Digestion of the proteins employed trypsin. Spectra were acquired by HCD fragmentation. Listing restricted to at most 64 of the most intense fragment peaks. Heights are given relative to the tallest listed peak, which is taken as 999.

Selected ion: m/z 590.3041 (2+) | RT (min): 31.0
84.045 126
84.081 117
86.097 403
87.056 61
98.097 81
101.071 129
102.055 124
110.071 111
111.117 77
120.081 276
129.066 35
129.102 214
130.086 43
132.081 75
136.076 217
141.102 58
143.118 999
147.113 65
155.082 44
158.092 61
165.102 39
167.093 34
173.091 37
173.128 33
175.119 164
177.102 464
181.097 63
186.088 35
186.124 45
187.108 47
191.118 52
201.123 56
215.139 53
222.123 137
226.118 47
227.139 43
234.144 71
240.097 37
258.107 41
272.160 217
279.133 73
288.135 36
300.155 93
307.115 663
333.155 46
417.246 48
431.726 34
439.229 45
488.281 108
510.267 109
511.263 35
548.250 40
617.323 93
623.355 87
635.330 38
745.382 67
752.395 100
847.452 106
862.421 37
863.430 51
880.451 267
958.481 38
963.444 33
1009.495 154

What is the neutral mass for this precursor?
Evaluating 2 × (m/z − 1.00728) gives 1178.594 Da.

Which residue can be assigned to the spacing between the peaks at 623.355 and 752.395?
A difference of 129.040 is observed; it matches glutamate (E), residue mass 129.043.

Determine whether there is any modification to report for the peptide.
Reportable modification: yes; carbamidomethylation on the N-terminus.

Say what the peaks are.
immonium E-H2O: 84.045
immonium L/I: 86.097
immonium Q: 101.071
immonium E: 102.055
immonium Y: 136.076
a(1): 143.118
int(AT-H2O): 155.082
y(1)-NH3: 158.092
int(AT): 173.091
y(1): 175.119
int(EQ-H2O): 240.097
int(EQ): 258.107
a(2): 272.160
b(2): 300.155
y(7)-H2O^2: 431.726
y(3): 439.229
y(4): 510.267
y(5): 623.355
y(6): 752.395
y(7)-NH3: 863.430
y(7): 880.451
y(8): 1009.495

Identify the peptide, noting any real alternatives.
* (+57.02)-LEQEIATYR - highly likely

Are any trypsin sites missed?
There are none.